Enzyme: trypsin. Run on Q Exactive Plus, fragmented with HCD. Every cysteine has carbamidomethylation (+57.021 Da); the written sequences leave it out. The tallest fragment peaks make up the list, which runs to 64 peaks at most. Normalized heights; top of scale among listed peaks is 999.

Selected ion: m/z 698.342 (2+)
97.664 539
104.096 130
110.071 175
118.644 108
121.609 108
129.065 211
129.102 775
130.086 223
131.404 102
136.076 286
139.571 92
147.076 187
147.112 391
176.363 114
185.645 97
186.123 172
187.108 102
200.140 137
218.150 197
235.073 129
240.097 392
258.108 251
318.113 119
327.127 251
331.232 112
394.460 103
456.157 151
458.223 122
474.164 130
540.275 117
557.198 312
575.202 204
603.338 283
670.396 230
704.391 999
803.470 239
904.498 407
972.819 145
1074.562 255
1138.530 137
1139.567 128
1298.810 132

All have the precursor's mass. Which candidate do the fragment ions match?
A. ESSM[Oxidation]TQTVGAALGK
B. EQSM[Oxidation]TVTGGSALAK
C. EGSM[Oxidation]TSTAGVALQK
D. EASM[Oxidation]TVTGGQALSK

Result: B, EQSM[Oxidation]TVTGGSALAK. The number of matched b and y ions is 1 for A, 8 for B, 1 for C and 2 for D.

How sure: 0.99
Peak identities: 129.102 (y1-H2O), 130.086 (y1-NH3), 147.112 (y1), 200.140 (y2-H2O), 218.150 (y2), 235.073 (int. SM[Oxidation]), 240.097 (b2-H2O), 258.108 (b2), 327.127 (b3-H2O), 331.232 (y3), 474.164 (b4-H2O), 575.202 (b5-H2O), 603.338 (y7), 704.391 (y8), 803.470 (y9), 904.498 (y10)